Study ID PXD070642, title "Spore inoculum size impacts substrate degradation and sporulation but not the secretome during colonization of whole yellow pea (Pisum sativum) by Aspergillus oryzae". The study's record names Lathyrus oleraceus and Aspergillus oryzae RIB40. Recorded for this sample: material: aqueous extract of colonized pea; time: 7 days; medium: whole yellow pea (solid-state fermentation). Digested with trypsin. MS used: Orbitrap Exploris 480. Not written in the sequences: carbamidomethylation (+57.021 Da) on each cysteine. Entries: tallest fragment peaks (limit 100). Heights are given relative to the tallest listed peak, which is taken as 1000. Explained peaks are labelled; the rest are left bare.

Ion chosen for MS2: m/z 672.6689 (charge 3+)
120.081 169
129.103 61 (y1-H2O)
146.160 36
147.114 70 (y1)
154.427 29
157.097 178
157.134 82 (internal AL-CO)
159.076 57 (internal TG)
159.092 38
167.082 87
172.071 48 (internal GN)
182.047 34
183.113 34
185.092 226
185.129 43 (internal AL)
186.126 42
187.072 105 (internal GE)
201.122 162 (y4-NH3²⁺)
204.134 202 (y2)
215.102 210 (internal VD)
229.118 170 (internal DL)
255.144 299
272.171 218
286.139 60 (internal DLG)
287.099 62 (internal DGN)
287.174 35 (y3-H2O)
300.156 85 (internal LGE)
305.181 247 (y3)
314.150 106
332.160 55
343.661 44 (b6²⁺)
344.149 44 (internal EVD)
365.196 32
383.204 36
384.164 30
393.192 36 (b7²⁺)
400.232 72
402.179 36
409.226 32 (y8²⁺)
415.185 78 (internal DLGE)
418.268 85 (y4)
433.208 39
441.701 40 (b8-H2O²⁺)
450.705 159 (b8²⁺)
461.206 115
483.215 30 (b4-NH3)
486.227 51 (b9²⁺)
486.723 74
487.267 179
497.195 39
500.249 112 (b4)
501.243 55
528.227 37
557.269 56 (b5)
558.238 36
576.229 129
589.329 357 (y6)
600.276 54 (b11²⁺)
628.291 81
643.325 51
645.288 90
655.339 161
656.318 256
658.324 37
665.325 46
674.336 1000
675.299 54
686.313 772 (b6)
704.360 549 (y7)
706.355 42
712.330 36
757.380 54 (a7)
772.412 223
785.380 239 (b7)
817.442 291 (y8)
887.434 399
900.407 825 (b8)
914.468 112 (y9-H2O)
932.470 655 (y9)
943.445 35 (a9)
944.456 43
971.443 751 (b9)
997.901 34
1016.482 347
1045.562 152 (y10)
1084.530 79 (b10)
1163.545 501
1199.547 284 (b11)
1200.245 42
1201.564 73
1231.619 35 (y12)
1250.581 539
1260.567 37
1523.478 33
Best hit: DRDLGEVDALDLDGNLTGK
Confidence in the match: confident
Chemical formula: C83H138N24O34 | Monoisotopic mass: 2014.9807 Da | Precursor error: +2.1 ppm | Species: Aspergillus oryzae | Observed mass: 2014.985 Da | Residues whose order the peaks leave open: D1-L4, G14-N15